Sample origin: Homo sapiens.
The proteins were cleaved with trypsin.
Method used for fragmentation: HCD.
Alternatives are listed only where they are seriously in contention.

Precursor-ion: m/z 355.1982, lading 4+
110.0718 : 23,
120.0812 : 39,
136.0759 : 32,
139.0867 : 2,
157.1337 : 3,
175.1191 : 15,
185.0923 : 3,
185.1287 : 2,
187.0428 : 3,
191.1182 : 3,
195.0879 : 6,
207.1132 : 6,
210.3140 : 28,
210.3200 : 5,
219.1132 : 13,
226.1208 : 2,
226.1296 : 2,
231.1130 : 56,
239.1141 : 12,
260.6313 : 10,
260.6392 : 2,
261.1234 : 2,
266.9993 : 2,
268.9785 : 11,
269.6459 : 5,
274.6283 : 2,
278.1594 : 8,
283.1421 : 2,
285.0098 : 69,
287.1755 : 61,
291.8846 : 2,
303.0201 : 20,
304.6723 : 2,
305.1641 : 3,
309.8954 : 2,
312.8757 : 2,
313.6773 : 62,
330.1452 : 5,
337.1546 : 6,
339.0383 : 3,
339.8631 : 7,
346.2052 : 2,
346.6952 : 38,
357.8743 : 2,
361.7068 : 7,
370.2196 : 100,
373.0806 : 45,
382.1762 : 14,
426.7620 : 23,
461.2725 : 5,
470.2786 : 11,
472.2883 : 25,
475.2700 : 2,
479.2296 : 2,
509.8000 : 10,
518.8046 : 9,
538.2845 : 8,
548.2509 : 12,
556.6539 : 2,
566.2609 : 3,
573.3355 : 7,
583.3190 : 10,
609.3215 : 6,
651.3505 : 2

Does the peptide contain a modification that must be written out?
None.

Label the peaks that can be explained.
110.0718 H immonium
120.0812 F immonium
136.0759 Y immonium
157.1337 int LA-CO
175.1191 y(1)
185.0923 int PS
185.1287 int LA
191.1182 a(2)
219.1132 b(2)
226.1296 y(3)-NH3++
261.1234 int YP
269.6459 y(4)-NH3++
278.1594 y(4)++
304.6723 y(5)-H2O++
305.1641 y(5)-NH3++
313.6773 y(5)++
346.2052 y(9)+++
361.7068 y(6)-NH3++
370.2196 y(6)++
382.1762 b(3)
426.7620 y(7)++
461.2725 y(8)-H2O++
470.2786 y(8)++
479.2296 b(4)
509.8000 y(9)-H2O++
518.8046 y(9)++
538.2845 y(4)-NH3
548.2509 b(5)-H2O
566.2609 b(5)
609.3215 y(5)-NH3

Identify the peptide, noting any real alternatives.
FAYPSLLASHRR, probability 99%

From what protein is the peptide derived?
Zinc finger protein 689 (ZNF689, Q96CS4), residues 410 to 421.

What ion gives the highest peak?
The ion y(6)++ accounts for m/z 370.2196: the last 6 residues (LASHRR), charge 2+.

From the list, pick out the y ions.
y1, y4, y5, y6, y7, y8 and y9.